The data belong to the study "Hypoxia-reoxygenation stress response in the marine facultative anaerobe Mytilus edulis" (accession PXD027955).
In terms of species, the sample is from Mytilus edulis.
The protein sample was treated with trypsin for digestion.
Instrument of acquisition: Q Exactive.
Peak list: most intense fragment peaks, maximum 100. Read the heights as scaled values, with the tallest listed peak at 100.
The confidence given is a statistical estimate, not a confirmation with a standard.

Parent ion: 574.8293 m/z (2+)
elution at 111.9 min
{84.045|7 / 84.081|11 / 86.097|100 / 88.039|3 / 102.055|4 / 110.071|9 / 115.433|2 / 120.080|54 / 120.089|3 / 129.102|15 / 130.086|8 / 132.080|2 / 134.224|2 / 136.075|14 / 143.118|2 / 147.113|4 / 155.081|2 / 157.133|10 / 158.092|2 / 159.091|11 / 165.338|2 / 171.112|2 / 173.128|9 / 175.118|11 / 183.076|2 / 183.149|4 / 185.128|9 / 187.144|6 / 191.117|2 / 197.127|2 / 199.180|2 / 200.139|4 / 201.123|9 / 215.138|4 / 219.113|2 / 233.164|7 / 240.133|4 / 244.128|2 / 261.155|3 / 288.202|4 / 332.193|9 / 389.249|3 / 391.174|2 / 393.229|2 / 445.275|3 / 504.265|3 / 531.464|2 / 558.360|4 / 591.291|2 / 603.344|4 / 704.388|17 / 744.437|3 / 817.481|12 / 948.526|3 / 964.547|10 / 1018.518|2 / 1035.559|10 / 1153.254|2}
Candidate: ISGFWLLANK (0.99)
Calculated mass: 1147.6390 Da | Mass error: +4.4 ppm | Protein: lysophospholipase (MEDL_19568, A0A8S3REG6) | Protein's organism: Mytilus edulis | Order not fixed by the main ion series: G3-F4
Peak identities: [(147.113, "y_1"), (261.155, "y_2"), (332.193, "y_3"), (445.275, "y_4"), (558.360, "y_5"), (744.437, "y_6"), (948.526, "y_8"), (1035.559, "y_9"), (201.123, "b_2"), (591.291, "b_5"), (129.102, "y_1-H2O"), (130.086, "y_1-NH3"), (244.128, "y_2-NH3"), (240.133, "b_3-H2O"), (173.128, "a_2"), (157.133, "int. LA-CO"), (185.128, "int. LA"), (391.174, "int. GFW"), (84.081, "Imm-K-NH3"), (86.097, "Imm-L/I"), (120.080, "Imm-F"), (159.091, "Imm-W")]